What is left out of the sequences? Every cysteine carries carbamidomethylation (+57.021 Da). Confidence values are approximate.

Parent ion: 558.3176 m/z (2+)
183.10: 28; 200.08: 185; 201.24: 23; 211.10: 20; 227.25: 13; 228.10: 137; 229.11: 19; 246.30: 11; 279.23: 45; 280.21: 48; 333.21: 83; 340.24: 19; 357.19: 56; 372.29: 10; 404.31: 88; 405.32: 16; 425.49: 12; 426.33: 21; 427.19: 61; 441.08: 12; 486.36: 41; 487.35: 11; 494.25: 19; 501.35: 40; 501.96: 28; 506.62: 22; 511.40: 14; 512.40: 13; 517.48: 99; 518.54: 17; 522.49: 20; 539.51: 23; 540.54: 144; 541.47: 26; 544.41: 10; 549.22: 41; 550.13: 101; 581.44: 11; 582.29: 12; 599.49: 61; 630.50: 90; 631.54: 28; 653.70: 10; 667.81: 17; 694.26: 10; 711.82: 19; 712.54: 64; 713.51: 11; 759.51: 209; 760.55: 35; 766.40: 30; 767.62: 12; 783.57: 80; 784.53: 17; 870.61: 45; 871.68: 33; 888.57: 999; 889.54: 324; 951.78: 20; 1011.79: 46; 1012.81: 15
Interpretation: NIEEIIASVK (prob. 99%)
Elemental formula: C49H86N12O17
Calculated monoisotopic mass: 1114.6234 Da
Precursor mass error: -2.5 ppm
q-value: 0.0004
Ion assignments: a2 (200.08); b2-NH3 (211.10); b2 (228.10); y3 (333.21); b3 (357.19); y4 (404.31); y4 isotope (405.32); b4 (486.36); b4 isotope (487.35); y9++ (501.35); y5 (517.48); y5 isotope (518.54); b5 (599.49); y6 (630.50); y6 isotope (631.54); b6 (712.54); b6 isotope (713.51); y7 (759.51); y7 isotope (760.55); b7-NH3 (766.40); b7 (783.57); b7 isotope (784.53); y8 (888.57); y8 isotope (889.54); b9-H2O (951.78)

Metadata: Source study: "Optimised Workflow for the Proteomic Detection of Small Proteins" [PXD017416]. Biological source: Bacillus subtilis subsp. subtilis str. 168. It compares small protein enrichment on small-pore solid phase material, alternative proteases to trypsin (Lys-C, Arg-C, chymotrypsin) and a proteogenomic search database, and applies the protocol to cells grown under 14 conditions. Sample details: strain: 168 trp+; material: cells (intracellular proteins); extract: Lys-C digest; method: LTQ Orbitrap Elite, CID. Proteins were proteolysed with trypsin. The spectra were recorded with CID fragmentation. Fragments were measured at unit resolution, so match them within 0.5 m/z.